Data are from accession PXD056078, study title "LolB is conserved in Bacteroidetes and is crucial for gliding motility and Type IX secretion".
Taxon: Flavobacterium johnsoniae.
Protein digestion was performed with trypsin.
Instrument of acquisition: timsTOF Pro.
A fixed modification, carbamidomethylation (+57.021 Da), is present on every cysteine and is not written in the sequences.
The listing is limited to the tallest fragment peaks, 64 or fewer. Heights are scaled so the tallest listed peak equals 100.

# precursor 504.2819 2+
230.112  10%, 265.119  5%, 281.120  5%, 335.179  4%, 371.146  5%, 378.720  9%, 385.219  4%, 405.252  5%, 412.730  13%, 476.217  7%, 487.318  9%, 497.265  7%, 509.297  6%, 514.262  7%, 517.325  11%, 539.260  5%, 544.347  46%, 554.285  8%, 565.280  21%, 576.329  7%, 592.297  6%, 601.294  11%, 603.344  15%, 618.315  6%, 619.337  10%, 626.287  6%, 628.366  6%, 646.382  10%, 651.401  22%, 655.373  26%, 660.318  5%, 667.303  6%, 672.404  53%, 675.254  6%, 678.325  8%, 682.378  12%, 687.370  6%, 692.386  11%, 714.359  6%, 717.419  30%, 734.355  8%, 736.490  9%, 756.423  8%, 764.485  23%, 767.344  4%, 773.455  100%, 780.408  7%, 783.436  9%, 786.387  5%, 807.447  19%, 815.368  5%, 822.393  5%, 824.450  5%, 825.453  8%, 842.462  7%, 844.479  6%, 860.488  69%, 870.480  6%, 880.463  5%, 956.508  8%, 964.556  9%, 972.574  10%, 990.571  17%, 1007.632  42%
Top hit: FSTQGNLLK (99%)
Modified residues: none
Theoretical neutral mass: 1006.5447 Da
Precursor error: +4.5 ppm
Intensity explained: 38%
Cleavages seen: 5 of 8
Peaks accounted for: 487.318: y4; 544.347: y5; 672.404: y6; 773.455: y7; 860.488: y8; 655.373: y6-17; 756.423: y7-17; 378.720: y7-17^2